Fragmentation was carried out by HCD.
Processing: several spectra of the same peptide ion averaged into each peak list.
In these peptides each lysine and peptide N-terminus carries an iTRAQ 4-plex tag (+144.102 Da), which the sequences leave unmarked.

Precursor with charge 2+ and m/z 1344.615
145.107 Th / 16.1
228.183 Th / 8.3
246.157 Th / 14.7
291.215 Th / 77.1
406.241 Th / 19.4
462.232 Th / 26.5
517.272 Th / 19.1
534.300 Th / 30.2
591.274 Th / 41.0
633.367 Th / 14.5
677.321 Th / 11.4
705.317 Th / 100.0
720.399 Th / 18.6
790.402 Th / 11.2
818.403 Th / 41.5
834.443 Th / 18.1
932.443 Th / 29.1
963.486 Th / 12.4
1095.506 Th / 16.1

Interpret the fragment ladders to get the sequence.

The precursor appears at m/z 1344.615 with charge 2+; its neutral mass is 2687.215 Da.

y series, read from the C-terminus, starting from water plus a proton (19.018):
y1 291.215: +272.197 = K(+144.10)
y2 406.241: +115.026 = D
y3 534.300: +128.059 = Q
y4 633.367: +99.067 = V
y5 720.399: +87.032 = S
y6 834.443: +114.044 = N
y7 963.486: +129.043 = E
Subtracting the last y ion from MH+: 1724.74 = an unread stretch

The b ions, taken from the N-terminus, build up from a proton (1.007):
b1 246.157: +245.150 = T with the terminal +144.10
b3 462.232: +216.075 = possibly C + L/I, or D + T, or E + S (order not shown)
b4 591.274: +129.042 = E
b5 705.317: +114.043 = N
b6 818.403: +113.086 = L/I
b7 932.443: +114.040 = N
b8 1095.506: +163.063 = Y

Between the cleavages of b 1095.506 and y 963.486, by the precursor mass: 630.24 = an unread stretch

Partial sequence: T{216.075}ENLNY{630.24}ENSVQDK. Any L could be I.

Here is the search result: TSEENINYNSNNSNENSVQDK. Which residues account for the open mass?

216.075: SE, 216.075 by calculation
630.24: NSNNSN, 630.236 by calculation
The peptide's calculated mass is 2687.215 Da.

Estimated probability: 99%
Peak labels: tag ion (145.107) | b1+ (246.157) | y1+ (291.215) | y2+ (406.241) | b3+ (462.232) | y3-NH3+ (517.272) | y3+ (534.300) | b4+ (591.274) | y4+ (633.367) | a5+ (677.321) | b5+ (705.317) | y5+ (720.399) | a6+ (790.402) | b6+ (818.403) | y6+ (834.443) | b7+ (932.443) | y7+ (963.486) | b8+ (1095.506)